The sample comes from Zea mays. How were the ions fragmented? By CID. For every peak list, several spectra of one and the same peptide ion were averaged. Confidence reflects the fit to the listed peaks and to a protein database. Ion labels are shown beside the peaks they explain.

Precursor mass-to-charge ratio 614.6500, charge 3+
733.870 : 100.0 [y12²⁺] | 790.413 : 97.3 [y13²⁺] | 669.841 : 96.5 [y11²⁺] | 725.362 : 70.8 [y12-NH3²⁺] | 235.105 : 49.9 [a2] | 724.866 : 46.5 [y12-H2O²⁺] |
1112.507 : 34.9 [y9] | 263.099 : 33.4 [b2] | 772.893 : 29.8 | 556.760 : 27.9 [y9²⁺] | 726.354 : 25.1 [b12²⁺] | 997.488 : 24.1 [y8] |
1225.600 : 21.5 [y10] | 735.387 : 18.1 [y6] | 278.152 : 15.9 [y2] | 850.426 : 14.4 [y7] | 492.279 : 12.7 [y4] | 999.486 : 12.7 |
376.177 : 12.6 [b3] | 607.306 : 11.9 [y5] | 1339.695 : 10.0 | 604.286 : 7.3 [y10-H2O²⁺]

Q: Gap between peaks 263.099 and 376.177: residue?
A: Between the peaks lies a gap of 113.078, matching leucine or isoleucine (L/I), for which the residue mass is 113.084.

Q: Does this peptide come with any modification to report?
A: No, none to report.

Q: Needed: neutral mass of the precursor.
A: Result 1840.928 Da; calc: (m/z − 1.00728) × 3.

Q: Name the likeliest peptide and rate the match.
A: DFLQIIDFDKDTIMK
P(correct): 99%
Lower-ranked matches: none in contention

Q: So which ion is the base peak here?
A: m/z 733.870 is y12²⁺: the last 12 residues (QIIDFDKDTIMK), charge 2+.

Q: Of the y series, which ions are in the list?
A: y2, y4, y5, y6, y7, y8, y9, y10, y11, y12 and y13.

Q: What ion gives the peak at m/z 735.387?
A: The ion y6 accounts for m/z 735.387: the last 6 residues (KDTIMK), charge 1+.

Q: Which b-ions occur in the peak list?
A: b2, b3 and b12.